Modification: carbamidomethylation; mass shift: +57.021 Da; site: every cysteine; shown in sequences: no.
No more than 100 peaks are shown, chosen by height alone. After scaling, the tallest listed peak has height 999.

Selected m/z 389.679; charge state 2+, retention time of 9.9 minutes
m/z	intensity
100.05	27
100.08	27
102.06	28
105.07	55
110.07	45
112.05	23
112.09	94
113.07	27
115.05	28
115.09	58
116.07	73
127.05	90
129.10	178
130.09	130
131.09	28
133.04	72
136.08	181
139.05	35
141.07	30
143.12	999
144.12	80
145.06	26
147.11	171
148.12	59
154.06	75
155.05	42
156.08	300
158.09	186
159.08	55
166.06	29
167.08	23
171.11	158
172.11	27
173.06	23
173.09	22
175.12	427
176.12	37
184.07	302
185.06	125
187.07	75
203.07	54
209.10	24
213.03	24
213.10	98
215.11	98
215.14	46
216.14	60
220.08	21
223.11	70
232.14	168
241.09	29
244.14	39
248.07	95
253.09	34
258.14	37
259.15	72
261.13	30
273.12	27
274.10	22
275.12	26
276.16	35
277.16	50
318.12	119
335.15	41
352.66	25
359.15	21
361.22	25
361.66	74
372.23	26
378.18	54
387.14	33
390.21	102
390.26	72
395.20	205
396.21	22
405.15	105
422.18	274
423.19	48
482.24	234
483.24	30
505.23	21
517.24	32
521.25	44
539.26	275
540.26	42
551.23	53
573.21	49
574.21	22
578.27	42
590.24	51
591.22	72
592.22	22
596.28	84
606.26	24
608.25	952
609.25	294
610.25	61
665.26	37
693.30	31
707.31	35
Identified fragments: 102.06 = Imm-E, 112.09 = Imm-R-NH3, 133.04 = Imm-C(cam), 143.12 = a2, 144.12 = a2 13C, 158.09 = y1-NH3, 171.11 = b2, 175.12 = y1, 176.12 = y1 13C, 274.10 = int. GES, 318.12 = y2-NH3, 335.15 = y2, 405.15 = y3-NH3, 422.18 = y3, 423.19 = y3 13C, 551.23 = y4, 590.24 = y5-H2O, 591.22 = y5-NH3, 592.22 = y5-NH3 13C, 608.25 = y5, 609.25 = y5 13C, 610.25 = y5 13C2, 707.31 = y6
Call: AVGESCR
Reliability: high, 99%
Modifications: only the fixed ones
Monoisotopic mass: 777.3439 Da
Explained intensity: 45%
Bond coverage: 6 of 6
Protein match: UDP-glucose 4-epimerase (Gale, Q9W0P5)
Precursor neutral mass: 777.343 Da
Residues whose order the peaks leave open: none

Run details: Sample: Drosophila melanogaster. Sample details: extract: affinity pull-down. Digestion protease: trypsin. Fragmentation by HCD; spectra measured on Q Exactive.